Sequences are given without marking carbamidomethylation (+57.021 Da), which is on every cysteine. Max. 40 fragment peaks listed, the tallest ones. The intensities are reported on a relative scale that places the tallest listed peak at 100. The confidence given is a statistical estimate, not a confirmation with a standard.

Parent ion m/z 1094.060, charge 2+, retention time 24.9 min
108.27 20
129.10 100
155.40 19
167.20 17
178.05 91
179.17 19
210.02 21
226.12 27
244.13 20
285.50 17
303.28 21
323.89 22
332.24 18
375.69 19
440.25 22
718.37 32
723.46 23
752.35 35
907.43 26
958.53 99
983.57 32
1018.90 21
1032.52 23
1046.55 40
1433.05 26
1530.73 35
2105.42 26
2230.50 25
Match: AATITAKPTGDNTGAVGADLQSK (0.60)
Assignments:
mz,ion
129.10,y1-18
226.12,b3-18
244.13,b3
440.25,b5-18
718.37,y7
907.43,y19-17^2
1046.55,y11
1530.73,y16

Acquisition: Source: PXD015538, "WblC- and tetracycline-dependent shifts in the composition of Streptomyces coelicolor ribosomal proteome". Species sampled: Streptomyces coelicolor A3(2). Sample details: strain: A3(2); material: 70S ribosome fraction; genotype: wild type; treatment: untreated. The digest was prepared with trypsin. Acquired on Q Exactive with HCD.